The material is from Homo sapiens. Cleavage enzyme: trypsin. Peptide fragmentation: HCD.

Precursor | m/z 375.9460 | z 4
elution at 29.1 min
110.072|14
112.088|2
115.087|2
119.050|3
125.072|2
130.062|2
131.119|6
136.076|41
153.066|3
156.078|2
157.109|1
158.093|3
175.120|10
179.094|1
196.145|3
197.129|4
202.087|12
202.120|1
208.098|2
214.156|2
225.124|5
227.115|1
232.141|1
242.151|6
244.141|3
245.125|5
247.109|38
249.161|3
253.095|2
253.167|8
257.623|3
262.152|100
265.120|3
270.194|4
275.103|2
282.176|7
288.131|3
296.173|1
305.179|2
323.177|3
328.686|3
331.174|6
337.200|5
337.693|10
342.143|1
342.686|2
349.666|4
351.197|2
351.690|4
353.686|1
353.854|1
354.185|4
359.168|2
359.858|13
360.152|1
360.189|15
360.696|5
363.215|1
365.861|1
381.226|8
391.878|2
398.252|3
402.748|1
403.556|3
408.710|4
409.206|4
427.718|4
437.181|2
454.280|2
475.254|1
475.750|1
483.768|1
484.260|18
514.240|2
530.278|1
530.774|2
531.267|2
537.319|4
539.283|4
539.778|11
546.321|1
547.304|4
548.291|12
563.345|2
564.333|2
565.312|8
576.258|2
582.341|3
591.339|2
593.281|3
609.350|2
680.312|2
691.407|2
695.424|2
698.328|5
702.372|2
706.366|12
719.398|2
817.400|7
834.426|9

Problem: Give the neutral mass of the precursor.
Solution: A neutral mass of 1499.755 Da follows from (m/z − 1.00728) × 4.

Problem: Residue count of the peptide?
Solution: 12 residues.

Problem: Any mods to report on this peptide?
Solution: Modified: yes (deamidation on N10).

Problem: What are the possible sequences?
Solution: EYLQIRPSHN(deam)SR (0.99)

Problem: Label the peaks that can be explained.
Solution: 110.072 -> imm(H), 112.088 -> imm(R-NH3), 136.076 -> imm(Y), 157.109 -> y1-H2O, 158.093 -> y1-NH3, 175.120 -> y1, 214.156 -> int. LQ-CO, 242.151 -> int. LQ, 244.141 -> y2-H2O, 245.125 -> y2-NH3, 253.095 -> int. HN(deam), 257.623 -> y4^2, 262.152 -> y2, 265.120 -> a2, 270.194 -> int. IR, 275.103 -> b2-H2O, 323.177 -> y8^3, 349.666 -> y6^2, 359.168 -> y3-H2O, 360.152 -> y3-NH3, 365.861 -> y9^3, 398.252 -> int. QIR, 403.556 -> y10^3, 427.718 -> y7^2, 437.181 -> int. PSHN(deam), 454.280 -> int. IRPS, 475.254 -> y8-H2O^2, 475.750 -> y8-NH3^2, 484.260 -> y8^2, 514.240 -> y4, 539.283 -> y9-H2O^2, 539.778 -> y9-NH3^2, 548.291 -> y9^2, 680.312 -> y6-H2O, 698.328 -> y6

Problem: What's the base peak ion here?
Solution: m/z 262.152 is assigned as y2, that is, the last 2 residues (SR), charge 1+.

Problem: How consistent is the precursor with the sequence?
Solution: The calculated m/z equals 375.9443; accordingly, the error equals +4.5 ppm.

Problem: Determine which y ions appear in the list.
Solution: y1, y2, y4, y6, y7, y8, y9 and y10.

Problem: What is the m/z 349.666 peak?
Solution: Ion: y6^2. m/z: 349.666. Corresponds to the last 6 residues (PSHNSR), charge 2+.